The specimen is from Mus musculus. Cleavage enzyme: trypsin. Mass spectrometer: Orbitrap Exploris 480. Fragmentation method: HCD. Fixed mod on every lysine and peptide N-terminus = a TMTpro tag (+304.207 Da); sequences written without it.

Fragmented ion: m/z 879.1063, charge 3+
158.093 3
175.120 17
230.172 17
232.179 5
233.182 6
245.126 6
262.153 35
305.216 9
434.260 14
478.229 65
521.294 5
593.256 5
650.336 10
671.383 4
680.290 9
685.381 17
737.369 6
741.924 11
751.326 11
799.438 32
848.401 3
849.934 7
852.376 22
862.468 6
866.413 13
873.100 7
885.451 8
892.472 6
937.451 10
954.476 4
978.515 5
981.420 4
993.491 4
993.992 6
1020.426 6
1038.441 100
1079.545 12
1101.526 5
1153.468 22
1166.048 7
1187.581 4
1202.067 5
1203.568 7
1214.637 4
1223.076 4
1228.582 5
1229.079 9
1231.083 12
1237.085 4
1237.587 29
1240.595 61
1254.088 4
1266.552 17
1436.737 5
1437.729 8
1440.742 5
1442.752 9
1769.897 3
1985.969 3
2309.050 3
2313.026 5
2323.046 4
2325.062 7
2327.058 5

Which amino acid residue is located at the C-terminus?
Residue: arginine (R).

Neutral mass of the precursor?
With 1.00728 as the proton mass, (m/z − 1.00728) × 3 = 2634.297 Da.

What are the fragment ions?
m/z 175.120: y1
m/z 262.153: y2
m/z 478.229: y4
m/z 593.256: y5
m/z 680.290: y6
m/z 751.326: y7
m/z 852.376: y8
m/z 981.420: y9
m/z 1038.441: y10
m/z 1153.468: y11
m/z 1266.552: y12
m/z 849.934: y13 2+
m/z 1769.897: y14
m/z 885.451: y14 2+
m/z 1985.969: y16
m/z 993.491: y16 2+
m/z 1101.526: y18 2+
m/z 434.260: b1
m/z 521.294: b2
m/z 650.336: b3
m/z 737.369: b4
m/z 866.413: b5
m/z 937.451: b6
m/z 685.381: b7 2+
m/z 741.924: b8 2+
m/z 799.438: b9 2+
m/z 892.472: b11 2+
m/z 978.515: b13 2+
m/z 1079.545: b15 2+
m/z 1187.581: b17 2+
m/z 158.093: y1-NH3
m/z 245.126: y2-NH3
m/z 1020.426: y10-H2O
m/z 848.401: b5-H2O
m/z 873.100: parent-H2O 3+
m/z 305.216: tag ion
m/z 993.992: y16 2+ iso1

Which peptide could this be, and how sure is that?
ESESEAKLDGETASDSESR
Confidence: secure, 99%

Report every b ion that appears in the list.
b1, b2, b3, b4, b5, b6, b7, b8, b9, b11, b13, b15 and b17.